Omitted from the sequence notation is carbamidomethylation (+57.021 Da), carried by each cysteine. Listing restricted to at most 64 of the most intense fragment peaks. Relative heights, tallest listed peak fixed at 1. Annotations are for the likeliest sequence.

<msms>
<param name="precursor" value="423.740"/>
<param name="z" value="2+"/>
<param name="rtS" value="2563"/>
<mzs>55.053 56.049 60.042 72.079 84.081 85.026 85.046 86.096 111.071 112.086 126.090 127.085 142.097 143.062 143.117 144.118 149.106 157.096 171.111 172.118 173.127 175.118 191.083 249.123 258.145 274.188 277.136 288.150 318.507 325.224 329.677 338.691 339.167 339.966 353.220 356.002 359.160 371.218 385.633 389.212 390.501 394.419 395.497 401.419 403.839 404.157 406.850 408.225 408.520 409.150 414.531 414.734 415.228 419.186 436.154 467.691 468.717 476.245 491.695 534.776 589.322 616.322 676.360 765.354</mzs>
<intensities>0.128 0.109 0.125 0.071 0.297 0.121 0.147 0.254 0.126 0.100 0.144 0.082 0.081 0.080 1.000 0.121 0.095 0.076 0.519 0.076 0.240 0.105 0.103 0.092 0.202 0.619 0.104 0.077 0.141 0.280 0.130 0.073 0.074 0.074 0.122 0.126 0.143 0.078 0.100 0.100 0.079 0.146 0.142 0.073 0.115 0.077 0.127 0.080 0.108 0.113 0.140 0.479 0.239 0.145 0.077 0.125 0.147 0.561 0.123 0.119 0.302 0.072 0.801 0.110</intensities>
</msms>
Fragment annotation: 175.118 = y1, 274.188 = y2, 389.212 = y3, 476.245 = y4, 589.322 = y5, 676.360 = y6, 171.111 = b2, 258.145 = b3, 329.677 = y6-H2O(2+), 353.220 = b4-H2O, 143.117 = a2, 414.734 = precursor-H2O(2+), 415.228 = precursor-NH3(2+), 72.079 = imm(V), 86.096 = imm(L/I), 112.086 = imm(R-NH3), 144.118 = a2 13C
Call: GLSLSDVR
ID confidence: 99%
Modified residues: none
Monoisotopic mass: 845.4607 Da
Protein match: A24 family peptidase (pppA, I3R8U1)
Position in protein: 206-213
Measured neutral mass: 845.465 Da
Residues whose order the peaks leave open: G1-L2

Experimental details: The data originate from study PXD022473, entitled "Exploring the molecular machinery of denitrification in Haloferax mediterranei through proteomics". Species: Haloferax mediterranei ATCC 33500. Conditions of this sample: strain: R-4 (ATCC 33500); material: membrane fraction (detergent micelles); genotype: wild type; treatment: anaerobic with 50 mM nitrate (denitrifying); time: 6 days anaerobic incubation; medium: 20% salt water with 0.5% yeast extract; extract: Triton X-100 solubilised membrane proteins; method: reversed-phase peptide LC, positive ESI QTOF, Auto MS/MS. The proteins underwent trypsin digestion. Which fragmentation method? CID.